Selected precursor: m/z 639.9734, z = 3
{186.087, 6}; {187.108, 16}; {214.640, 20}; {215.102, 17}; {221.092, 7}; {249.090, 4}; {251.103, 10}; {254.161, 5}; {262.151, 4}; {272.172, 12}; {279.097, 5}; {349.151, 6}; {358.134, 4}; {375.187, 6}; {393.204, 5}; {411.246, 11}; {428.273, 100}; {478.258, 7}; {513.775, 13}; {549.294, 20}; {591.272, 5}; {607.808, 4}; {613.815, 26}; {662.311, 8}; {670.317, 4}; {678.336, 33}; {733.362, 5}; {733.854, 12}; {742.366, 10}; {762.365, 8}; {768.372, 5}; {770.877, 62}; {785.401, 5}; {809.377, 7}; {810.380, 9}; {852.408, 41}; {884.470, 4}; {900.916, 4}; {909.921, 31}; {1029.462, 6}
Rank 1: VDYGQEEAAAVQGGDPRR
Estimated confidence: 0.99
Formula: C79H124N26O30
Error: +0.4 ppm
Bond coverage: 12 of 17
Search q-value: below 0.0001
Protein: Glutamate synthase, small subunit (gltD-2, Q8KFC5)
Residues: 345-362
Organism: Chlorobaculum tepidum
Stretches of unproven order: Q12-D15, P16-R18
Assignments: 428.273 y3, 214.640 y3 2+, 785.401 y7, 393.204 y7 2+, 884.470 y8, 478.258 y9 2+, 513.775 y10 2+, 549.294 y11 2+, 613.815 y12 2+, 678.336 y13 2+, 742.366 y14 2+, 770.877 y15 2+, 852.408 y16 2+, 909.921 y17 2+, 215.102 b2, 411.246 y3-NH3, 768.372 y7-NH3, 733.362 y14-H2O 2+, 733.854 y14-NH3 2+, 762.365 y15-NH3 2+, 900.916 y17-H2O 2+, 187.108 a2, 186.087 internal GQ, 221.092 internal YG, 251.103 internal DY-CO, 254.161 internal PR, 279.097 internal DY, 349.151 internal YGQ, 358.134 internal QGGD

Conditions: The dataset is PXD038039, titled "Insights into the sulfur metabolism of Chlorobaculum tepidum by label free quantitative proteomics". The sample comes from Chlorobaculum tepidum TLS. Conditions of this sample: material: whole cell lysate; time: 20 hours post incubation. Enzyme used for proteolysis: trypsin. Fragmented using HCD.